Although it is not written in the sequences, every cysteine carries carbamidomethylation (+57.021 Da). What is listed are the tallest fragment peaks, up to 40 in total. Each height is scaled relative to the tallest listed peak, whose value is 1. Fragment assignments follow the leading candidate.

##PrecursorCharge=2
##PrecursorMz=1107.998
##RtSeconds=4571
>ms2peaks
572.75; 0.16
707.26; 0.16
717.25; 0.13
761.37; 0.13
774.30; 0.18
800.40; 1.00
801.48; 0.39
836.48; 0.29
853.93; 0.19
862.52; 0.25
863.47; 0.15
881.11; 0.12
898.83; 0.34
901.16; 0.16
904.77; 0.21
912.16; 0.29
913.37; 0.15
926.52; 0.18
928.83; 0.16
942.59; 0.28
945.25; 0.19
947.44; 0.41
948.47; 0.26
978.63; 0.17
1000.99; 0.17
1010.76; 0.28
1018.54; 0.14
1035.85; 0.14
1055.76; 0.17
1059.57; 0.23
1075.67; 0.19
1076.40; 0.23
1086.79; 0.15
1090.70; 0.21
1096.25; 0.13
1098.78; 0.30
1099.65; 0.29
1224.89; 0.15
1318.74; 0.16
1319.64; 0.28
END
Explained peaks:
800.40  y7+
947.44  y8+ +F
1075.67  y9+ +Q
1318.74  y12+ +GSV
801.48  y7+ M+1
948.47  y8+ M+1
Leading candidate: GESSSYQGTGSVQFPGDQDLR
How sure: 0.60
Measured neutral mass: 2213.981 Da

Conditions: Sampled organism(s): Homo sapiens. BioID proximity labelling with FOPNL as bait was used to find proteins near the centrosomal pool of FOPNL in human cells. Centrosome-nucleus complexes from Flp-In HEK293 cells expressing myc-BirA-FOPNL or myc-BirA alone were purified on streptavidin and analysed by label-free LC-MS/MS, with 2 and 3 replicates respectively. Sample details: strain: HEK293 Flp-In T-REx; material: centrosome-nucleus complexes; extract: streptavidin pull-down (BioID). The proteins were cleaved with trypsin. Instrument = Orbitrap Fusion; fragmentation = CID. The fragment scans are low resolution (about ±0.5 m/z).